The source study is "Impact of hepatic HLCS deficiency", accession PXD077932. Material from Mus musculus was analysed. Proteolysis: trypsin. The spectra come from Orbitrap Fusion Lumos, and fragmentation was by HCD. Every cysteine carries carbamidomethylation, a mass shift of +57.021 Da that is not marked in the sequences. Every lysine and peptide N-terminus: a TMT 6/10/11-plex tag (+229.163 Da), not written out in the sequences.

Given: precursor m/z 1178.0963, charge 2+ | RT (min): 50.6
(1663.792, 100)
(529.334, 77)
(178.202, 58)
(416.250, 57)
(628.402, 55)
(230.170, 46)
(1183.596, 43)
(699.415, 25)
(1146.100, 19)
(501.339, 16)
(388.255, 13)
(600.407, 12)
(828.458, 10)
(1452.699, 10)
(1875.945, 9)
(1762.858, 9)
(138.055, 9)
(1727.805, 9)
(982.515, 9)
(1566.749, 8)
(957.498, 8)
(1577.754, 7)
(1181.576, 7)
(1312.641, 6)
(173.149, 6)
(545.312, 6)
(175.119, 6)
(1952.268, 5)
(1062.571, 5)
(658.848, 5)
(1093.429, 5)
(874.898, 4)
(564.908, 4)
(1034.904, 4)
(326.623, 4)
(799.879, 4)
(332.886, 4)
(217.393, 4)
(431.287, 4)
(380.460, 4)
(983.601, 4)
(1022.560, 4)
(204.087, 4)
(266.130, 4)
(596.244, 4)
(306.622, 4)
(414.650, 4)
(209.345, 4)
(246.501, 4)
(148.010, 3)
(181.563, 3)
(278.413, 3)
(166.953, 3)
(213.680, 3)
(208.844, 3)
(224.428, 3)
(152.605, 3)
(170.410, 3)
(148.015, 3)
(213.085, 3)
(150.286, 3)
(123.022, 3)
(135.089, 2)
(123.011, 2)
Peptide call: WIVPGGGM[Oxidation]EPEEEPSVAAVR
Match confidence: 90%
Calculated monoisotopic mass: 2354.1779 Da; Precursor error: +0.0 ppm; Explained intensity: 69%; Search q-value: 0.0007; Measured neutral mass: 2354.178 Da; Order not fixed by the main ion series: P4-M8, P10-E11, P14-V19
Annotated peaks: 175.119 y1, 699.415 y7, 828.458 y8, 957.498 y9, 1183.596 y11, 1312.641 y12, 1727.805 y17, 416.250 b1, 529.334 b2, 628.402 b3, 1452.699 y14-64, 1566.749 y16-64, 1663.792 y17-64, 1762.858 y18-64, 1875.945 y19-64, 388.255 a1, 501.339 a2, 600.407 a3, 1146.100 precursor-64^2, 230.170 cleaved tag